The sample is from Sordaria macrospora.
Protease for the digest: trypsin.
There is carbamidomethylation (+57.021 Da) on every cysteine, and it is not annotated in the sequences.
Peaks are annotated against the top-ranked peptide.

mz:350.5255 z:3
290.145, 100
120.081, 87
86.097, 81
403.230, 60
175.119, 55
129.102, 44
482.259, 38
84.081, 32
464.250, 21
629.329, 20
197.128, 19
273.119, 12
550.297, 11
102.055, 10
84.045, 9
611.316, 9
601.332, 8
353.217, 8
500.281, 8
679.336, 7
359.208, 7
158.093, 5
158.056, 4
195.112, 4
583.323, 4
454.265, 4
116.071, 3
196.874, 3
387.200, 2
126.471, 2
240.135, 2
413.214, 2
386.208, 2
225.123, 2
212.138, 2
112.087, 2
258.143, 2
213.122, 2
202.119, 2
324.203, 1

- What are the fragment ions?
  84.045  immonium E-H2O
84.081  immonium K-NH3
86.097  immonium L/I
102.055  a1
112.087  immonium R-NH3
120.081  immonium F
158.093  y1-NH3
175.119  y1
202.119  y3++
225.123  b2-H2O
240.135  internal KE-H2O
258.143  internal KE
273.119  y2-NH3
290.145  y2
353.217  b3-H2O
403.230  y3
482.259  b4-H2O
550.297  y4
629.329  b5-H2O
679.336  y5

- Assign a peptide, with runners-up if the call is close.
  ELKEFLDR
Assignment confidence: secure, 99%
Competing matches: none

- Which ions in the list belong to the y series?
  y1, y2, y3, y4 and y5.

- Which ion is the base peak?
  The peak at m/z 290.145 is the ion y2, which here means the last 2 residues (DR), charge 1+.

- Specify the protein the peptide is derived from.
  Sulfite reductase [NADPH] subunit beta (SMACR_07163, A0A8S8ZTY8), residues 743 to 750.